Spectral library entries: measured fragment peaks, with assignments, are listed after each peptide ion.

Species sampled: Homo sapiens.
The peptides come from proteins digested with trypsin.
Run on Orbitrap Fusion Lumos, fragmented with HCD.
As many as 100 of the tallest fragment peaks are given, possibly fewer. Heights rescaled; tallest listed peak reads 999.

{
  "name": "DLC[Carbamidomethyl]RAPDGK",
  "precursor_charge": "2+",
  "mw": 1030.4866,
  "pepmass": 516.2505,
  "mz": [104.621, 105.274, 106.566, 109.109, 110.077, 115.972, 119.700, 122.436, 129.102, 129.107, 129.460, 129.891, 130.086, 133.043, 133.934, 141.528, 147.100, 147.113, 157.973, 178.422, 178.432, 178.460, 182.718, 186.123, 187.106, 187.791, 201.123, 204.134, 266.410, 266.868, 380.539, 393.679, 416.213, 434.244, 458.737, 486.260, 507.244, 555.255, 559.508, 560.534, 565.037, 571.031, 616.287, 650.377, 785.369, 803.380, 828.366, 885.388, 903.399],
  "intensity": [27, 30, 29, 28, 29, 35, 40, 34, 183, 37, 35, 35, 73, 51, 42, 38, 42, 58, 48, 77, 319, 41, 47, 84, 53, 46, 230, 829, 47, 48, 53, 55, 68, 72, 130, 84, 81, 71, 133, 129, 201, 63, 85, 67, 95, 156, 999, 176, 73],
  "annotation": ["", "", "", "", "", "", "", "", "y1-H2O", "", "", "", "y1-NH3", "imm. C(cam)", "", "", "", "y1", "", "", "", "", "", "y2-H2O", "y2-NH3", "", "a2", "y2", "", "", "", "y7-NH3 2+", "y4", "", "y8 2+", "", "prec-H2O 2+", "", "", "", "", "", "b5", "", "y7-H2O", "y7", "b7", "b8", ""]
}
Confidence in the match: 99%